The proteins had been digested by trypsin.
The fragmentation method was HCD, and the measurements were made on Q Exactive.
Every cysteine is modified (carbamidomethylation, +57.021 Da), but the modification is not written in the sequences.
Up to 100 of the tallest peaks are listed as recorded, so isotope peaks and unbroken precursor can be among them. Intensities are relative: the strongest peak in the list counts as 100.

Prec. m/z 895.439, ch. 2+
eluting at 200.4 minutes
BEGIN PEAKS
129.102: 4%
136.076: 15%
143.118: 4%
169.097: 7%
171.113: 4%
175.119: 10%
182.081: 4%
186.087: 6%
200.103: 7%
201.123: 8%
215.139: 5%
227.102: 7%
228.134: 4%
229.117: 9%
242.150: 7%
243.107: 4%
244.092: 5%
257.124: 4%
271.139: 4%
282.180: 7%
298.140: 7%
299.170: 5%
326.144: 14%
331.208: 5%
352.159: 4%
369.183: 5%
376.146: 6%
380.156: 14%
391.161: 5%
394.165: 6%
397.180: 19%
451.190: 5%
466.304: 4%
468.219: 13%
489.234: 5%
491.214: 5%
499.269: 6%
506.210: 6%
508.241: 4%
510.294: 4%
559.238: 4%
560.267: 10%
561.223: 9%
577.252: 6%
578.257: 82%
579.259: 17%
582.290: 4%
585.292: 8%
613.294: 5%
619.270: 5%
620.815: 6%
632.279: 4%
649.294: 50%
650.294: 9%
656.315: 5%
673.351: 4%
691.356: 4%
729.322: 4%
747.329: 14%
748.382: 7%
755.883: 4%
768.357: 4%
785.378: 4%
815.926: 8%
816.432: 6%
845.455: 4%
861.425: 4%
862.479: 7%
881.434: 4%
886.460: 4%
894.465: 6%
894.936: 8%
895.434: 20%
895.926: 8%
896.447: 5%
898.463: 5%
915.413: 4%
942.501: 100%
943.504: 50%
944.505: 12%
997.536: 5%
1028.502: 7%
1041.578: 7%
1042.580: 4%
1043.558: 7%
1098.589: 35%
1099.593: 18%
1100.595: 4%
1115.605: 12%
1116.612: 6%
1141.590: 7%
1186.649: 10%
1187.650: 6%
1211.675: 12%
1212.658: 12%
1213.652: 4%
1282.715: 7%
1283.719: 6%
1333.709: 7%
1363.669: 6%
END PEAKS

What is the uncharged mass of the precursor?
1788.863 Da, i.e. (m/z − 1.00728) × 2.

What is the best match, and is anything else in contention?
DLFDQQPALIAPGGNAY, 0.99

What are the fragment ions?
y6+	578.257
y7+	649.294
internal PGGNA	397.180
y6+ M+1	579.259
immonium Y	136.076
b6+	747.329
internal PGGN	326.144
y7+ M+1	650.294
y6-NH3+	561.223
b2+	229.117
a2+	201.123
y11+	1043.558
internal PAL	282.180
b10+	1141.590
b9+	1028.502
b5+	619.270
internal FDQ	391.161
b4+	491.214
y1+	182.081
internal GNA	243.107
b8+	915.413
internal PALIA	466.304
b6-H2O+	729.322

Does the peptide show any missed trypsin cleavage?
Count: 0.

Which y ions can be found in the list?
y1, y6, y7 and y11.

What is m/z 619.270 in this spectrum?
The peak at m/z 619.270 belongs to b5+, i.e. the first 5 residues (DLFDQ), charge 1+.

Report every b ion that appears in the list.
b2, b4, b5, b6, b8, b9 and b10.